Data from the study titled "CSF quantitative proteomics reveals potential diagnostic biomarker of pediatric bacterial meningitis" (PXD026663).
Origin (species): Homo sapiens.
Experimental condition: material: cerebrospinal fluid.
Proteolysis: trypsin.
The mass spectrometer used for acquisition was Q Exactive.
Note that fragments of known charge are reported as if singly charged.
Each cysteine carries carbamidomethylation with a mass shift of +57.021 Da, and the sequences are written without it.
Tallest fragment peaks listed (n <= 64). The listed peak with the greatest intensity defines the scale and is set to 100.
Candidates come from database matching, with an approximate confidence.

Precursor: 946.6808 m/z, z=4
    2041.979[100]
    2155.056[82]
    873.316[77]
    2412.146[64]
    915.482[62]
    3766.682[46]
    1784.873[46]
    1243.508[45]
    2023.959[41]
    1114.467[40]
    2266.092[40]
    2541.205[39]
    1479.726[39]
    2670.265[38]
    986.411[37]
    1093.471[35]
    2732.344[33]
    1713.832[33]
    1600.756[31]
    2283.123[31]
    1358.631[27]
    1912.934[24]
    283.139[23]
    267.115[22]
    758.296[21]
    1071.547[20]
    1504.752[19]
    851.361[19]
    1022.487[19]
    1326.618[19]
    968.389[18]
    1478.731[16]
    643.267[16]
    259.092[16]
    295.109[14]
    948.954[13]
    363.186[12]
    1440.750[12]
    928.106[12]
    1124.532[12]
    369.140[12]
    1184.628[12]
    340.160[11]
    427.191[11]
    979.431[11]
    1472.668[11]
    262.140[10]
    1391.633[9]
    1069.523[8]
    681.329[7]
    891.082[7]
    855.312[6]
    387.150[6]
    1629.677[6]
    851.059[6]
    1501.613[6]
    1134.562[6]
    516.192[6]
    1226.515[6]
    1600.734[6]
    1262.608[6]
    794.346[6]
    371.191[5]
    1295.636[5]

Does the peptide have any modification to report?
No.

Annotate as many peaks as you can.
259.092 [int(EE)] | 262.140 [y2] | 283.139 [b3] | 340.160 [b4] | 363.186 [y3] | 369.140 [int(QEE-H2O)] | 371.191 [int(LQE)] | 387.150 [int(QEE)] | 427.191 [b5] | 516.192 [int(QEEE)] | 643.267 [b7] | 681.329 [y18(3+)] | 758.296 [b8] | 794.346 [y7] | 851.361 [y8] | 855.312 [b9-H2O] | 873.316 [b9] | 968.389 [b10-H2O] | 979.431 [y9] | 986.411 [b10] | 1069.523 [y19-NH3(2+)] | 1093.471 [y10] | 1114.467 [b11] | 1243.508 [b12] | 1262.608 [y22-NH3(2+)] | 1472.668 [y13] | 1501.613 [b14] | 1600.756 [y14] | 1713.832 [y15] | 1784.873 [y16] | 1912.934 [y17] | 2023.959 [y18-H2O] | 2041.979 [y18] | 2155.056 [y19] | 2266.092 [y20-NH3] | 2283.123 [y20] | 2412.146 [y21] | 2541.205 [y22] | 2670.265 [y23]

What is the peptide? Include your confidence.
PGQGSSEDDLQEEEQIEQAIKEHLNQGSSQETDK (0.99)